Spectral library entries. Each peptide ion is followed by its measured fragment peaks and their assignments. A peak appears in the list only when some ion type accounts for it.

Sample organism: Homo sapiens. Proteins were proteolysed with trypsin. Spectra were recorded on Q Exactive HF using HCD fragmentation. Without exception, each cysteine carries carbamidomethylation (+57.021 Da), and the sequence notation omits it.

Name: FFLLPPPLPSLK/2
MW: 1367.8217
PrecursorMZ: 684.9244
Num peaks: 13
120.082 860 imm. F
129.103 507 y1-18
130.087 121 y1-17
147.113 257 y1
267.151 448 a2
295.146 999 b2
405.253 107 int(LPPP)
408.231 510 b3
424.770 109 y8^2+
444.279 240 y4
654.411 191 y6
751.473 293 y7
848.528 910 y8
P(correct): 99%

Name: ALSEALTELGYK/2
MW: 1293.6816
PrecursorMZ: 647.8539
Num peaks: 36
102.056 30 imm. E
129.103 81 y1-18
130.087 38 y1-17
136.077 45 imm. Y
147.113 106 y1
157.134 999 a2
173.130 29 int(LS-28)
183.114 20 int(LS-18)
185.130 446 b2
189.087 126 int(SE-28)
199.073 53 int(SE-18)
201.126 42 int(LS)
217.084 218 int(SE)
231.097 21 int(TE)
254.151 65 b3-18
270.111 50 int(SEA-18)
272.164 90 b3
286.180 17 int(ALT)
288.119 205 int(SEA)
310.178 69 y2
367.198 200 y3
383.195 89 b4-18
401.206 76 b4
454.232 49 b5-18
472.245 41 b5
480.284 172 y4
567.314 21 b6-18
585.319 28 b6
591.321 23 y5-18
609.324 108 y5
710.374 382 y6
823.461 295 y7
894.496 382 y8
1092.565 37 y10-18
1093.553 22 y10-17
1110.574 474 y10
P(correct): 99%